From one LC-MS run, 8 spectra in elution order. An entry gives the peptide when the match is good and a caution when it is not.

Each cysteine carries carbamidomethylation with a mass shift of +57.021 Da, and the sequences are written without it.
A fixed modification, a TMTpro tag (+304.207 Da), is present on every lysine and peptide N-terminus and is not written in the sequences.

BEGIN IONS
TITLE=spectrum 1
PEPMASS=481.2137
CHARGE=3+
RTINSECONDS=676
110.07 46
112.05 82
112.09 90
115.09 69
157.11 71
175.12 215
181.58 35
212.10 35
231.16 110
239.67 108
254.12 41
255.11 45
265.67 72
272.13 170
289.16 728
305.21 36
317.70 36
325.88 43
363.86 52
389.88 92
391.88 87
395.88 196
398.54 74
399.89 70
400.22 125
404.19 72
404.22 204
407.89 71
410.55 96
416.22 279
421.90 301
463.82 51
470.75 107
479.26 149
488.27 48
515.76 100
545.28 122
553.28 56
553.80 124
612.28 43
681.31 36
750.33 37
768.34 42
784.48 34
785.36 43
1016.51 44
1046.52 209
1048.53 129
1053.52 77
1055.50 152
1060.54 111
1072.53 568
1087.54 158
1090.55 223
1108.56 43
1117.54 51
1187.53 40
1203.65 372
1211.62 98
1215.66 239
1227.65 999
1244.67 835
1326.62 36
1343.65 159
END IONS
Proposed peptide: RS[+79.9663]SS[+79.9663]RDNR
Confidence: 35%
Alternative assignments: RS[+79.9663]S[+79.9663]SRDNR, 30%; RSS[+79.9663]S[+79.9663]RDNR, 5%; none of these, 30%
These differ only in where the modification sits.
Neutral mass: 1440.619 Da
Explained peaks (top candidate): 112.09 = imm R-NH3, 157.11 = y1-H2O, 175.12 = y1, 231.16 = b1^2+, 265.67 = b2-H3PO4^2+, 272.13 = y2-NH3, 289.16 = y2, 305.21 = intact tag, 404.19 = y3, 1055.50 = b6-H3PO4

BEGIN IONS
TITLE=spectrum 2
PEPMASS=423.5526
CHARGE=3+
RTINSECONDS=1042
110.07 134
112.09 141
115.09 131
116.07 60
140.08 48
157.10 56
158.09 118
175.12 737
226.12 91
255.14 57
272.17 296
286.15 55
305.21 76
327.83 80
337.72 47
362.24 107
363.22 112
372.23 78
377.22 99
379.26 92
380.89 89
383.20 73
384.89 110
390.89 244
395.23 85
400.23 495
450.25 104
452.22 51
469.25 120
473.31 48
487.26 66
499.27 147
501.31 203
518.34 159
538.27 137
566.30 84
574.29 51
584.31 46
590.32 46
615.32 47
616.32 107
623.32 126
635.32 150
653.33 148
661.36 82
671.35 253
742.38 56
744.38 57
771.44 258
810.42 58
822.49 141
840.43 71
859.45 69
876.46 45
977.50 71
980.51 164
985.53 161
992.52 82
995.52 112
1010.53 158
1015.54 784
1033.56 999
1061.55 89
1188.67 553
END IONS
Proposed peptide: GRPSS[+79.9663]PQR
Confidence: 60%
Alternative assignments: GRPS[+79.9663]SPQR, 25%
These differ only in where the modification sits.
Neutral mass: 1267.636 Da
Explained peaks (top candidate): 112.09 = imm R-NH3, 158.09 = y1-NH3, 175.12 = y1, 286.15 = y2-NH3, 305.21 = intact tag, 362.24 = b1, 383.20 = y3-NH3, 390.89 = parent-H3PO4^3+, 400.23 = y3, 469.25 = y4-H3PO4, 501.31 = b2-NH3, 518.34 = b2, 653.33 = y6-H3PO4, 771.44 = b5-H3PO4

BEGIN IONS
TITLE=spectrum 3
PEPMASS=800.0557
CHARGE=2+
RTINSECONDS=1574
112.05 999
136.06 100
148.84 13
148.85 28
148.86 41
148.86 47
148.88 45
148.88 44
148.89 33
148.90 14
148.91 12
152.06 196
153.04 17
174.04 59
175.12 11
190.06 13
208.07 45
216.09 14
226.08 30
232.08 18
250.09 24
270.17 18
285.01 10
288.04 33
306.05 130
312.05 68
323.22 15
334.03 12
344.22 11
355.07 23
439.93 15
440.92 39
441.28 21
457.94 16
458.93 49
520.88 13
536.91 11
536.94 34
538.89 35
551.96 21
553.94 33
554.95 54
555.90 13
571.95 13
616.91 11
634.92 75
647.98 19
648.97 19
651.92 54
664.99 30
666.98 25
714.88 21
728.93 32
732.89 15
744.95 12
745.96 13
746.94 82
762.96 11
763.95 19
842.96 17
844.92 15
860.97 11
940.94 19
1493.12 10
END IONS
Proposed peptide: unidentified
Neutral mass: 1598.097 Da

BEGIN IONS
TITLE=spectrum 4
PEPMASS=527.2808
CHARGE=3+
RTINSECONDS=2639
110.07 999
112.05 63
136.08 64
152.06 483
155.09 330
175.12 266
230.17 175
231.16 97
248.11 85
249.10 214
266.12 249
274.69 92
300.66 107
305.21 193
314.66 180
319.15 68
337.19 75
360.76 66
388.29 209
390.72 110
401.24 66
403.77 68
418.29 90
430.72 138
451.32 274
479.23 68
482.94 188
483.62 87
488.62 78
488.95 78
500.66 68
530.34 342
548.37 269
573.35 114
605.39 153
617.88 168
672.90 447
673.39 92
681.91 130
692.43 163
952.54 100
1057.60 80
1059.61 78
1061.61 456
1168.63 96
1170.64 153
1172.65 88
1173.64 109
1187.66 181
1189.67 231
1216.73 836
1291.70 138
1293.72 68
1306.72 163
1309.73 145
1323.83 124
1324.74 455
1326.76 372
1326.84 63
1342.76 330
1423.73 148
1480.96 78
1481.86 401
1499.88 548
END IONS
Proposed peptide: no confident match
Neutral mass: 1578.821 Da

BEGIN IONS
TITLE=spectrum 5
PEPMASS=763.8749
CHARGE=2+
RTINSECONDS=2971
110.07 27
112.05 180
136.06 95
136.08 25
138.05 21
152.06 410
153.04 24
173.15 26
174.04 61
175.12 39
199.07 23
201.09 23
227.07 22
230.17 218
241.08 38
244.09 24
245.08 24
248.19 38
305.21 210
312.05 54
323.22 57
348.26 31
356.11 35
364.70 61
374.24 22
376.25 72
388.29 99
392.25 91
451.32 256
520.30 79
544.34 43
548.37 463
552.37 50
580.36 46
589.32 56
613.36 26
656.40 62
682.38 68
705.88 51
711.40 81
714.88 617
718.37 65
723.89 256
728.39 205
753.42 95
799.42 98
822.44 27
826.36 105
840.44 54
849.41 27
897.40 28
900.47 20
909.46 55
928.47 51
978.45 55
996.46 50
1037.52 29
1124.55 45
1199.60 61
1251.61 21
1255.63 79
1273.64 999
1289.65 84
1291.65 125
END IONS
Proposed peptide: SQS[+79.9663]EMEK
Confidence: 95%
Alternative assignments: n/a
Molecular formula: C48[13C]14H106N11[15N]4O24PS
Precursor error: +0.5 ppm
Neutral mass: 1525.735 Da
Explained peaks: 305.21 = intact tag, 392.25 = b1, 451.32 = y1, 520.30 = b2, 580.36 = y2, 589.32 = b3-H3PO4, 711.40 = y3, 714.88 = parent-H3PO4^2+, 718.37 = b4-H3PO4, 822.44 = y4-H2O, 840.44 = y4, 849.41 = b5-H3PO4, 909.46 = y5-H3PO4, 978.45 = b6-H3PO4, 1037.52 = y6-H3PO4

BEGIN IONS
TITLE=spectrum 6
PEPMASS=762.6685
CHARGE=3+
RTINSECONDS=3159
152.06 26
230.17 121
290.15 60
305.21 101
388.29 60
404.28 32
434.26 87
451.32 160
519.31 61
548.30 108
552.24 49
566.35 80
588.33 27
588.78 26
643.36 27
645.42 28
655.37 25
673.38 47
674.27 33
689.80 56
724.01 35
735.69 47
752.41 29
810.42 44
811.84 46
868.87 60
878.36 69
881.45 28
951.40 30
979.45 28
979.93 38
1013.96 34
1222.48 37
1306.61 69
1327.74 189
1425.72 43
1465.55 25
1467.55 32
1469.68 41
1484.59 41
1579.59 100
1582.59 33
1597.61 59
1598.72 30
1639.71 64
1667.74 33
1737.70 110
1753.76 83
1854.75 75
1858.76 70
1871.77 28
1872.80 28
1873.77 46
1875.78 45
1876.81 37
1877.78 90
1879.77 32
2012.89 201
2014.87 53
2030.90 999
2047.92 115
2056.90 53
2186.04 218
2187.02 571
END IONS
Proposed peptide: unidentified
Neutral mass: 2284.984 Da

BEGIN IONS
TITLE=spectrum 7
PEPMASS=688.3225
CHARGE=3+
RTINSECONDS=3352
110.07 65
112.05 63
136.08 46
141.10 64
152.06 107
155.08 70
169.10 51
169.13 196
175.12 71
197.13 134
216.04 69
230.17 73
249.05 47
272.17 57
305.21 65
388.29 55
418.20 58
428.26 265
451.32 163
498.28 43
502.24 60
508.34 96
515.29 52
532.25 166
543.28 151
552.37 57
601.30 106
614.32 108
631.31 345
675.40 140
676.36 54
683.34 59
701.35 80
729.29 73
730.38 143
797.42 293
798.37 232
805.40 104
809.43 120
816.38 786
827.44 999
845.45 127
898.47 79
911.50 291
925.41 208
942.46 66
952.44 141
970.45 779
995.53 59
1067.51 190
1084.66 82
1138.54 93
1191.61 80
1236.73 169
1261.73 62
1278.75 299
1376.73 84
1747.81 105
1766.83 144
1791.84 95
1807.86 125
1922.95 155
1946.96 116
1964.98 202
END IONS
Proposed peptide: unknown
Neutral mass: 2061.946 Da

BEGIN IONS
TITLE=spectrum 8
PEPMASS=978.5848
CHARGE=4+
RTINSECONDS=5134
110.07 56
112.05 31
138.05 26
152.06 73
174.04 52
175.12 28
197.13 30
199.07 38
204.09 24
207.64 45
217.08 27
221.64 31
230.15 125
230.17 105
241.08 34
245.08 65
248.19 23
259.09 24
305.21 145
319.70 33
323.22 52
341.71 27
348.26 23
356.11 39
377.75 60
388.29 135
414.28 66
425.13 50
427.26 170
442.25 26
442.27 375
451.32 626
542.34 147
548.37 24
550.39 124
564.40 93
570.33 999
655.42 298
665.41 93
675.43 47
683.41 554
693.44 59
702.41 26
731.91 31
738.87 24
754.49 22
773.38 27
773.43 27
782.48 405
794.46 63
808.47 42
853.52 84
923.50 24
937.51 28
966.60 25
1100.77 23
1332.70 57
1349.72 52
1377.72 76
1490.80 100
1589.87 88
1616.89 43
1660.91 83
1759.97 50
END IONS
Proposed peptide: no confident match
Neutral mass: 3910.310 Da

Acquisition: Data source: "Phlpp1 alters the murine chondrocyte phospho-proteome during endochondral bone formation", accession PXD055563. Sample organism: Mus musculus. Sample details: material: chondrocytes; extract: phosphopeptide enriched (Fe-NTA); fraction: 01. Protease used: trypsin. The mass spectrometer used for acquisition was Orbitrap Fusion Lumos.